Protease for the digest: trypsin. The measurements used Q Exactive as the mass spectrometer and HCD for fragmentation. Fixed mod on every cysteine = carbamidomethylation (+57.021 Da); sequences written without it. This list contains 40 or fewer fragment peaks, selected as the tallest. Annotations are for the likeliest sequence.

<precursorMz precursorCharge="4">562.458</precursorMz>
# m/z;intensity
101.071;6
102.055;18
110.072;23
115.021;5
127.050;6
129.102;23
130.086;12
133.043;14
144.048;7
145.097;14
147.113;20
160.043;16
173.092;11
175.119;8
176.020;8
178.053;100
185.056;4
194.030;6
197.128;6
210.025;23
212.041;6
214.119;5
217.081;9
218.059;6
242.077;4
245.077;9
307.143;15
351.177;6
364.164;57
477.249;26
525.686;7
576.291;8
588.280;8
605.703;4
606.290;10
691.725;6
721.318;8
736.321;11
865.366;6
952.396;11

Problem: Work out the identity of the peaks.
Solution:
m/z 147.113: y1+ +K
m/z 307.143: y2+ +C
m/z 364.164: y3+ +G
m/z 477.249: y4+ +I
m/z 606.290: y5+ +E
m/z 721.318: y6+ +D
m/z 865.366: y8+ +GS
m/z 214.119: b2+ +VN
m/z 351.177: b3+ +H
m/z 525.686: b9++
m/z 605.703: b10++ +C
m/z 691.725: b12++ +GD
m/z 129.102: y1-H2O+
m/z 130.086: y1-NH3+
m/z 588.280: y5-H2O+
m/z 102.055: imm(E)
m/z 110.072: imm(H)
m/z 133.043: imm(C(cam))

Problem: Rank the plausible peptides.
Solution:
* VNHCDGHDDCGDGSDEIGCK, 0.99

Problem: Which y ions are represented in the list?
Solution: y1, y2, y3, y4, y5, y6 and y8.

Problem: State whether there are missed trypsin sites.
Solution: No, none.

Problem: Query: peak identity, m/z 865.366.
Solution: m/z 865.366 is labelled y8+, which refers to the last 8 residues (GSDEIGCK), charge 1+.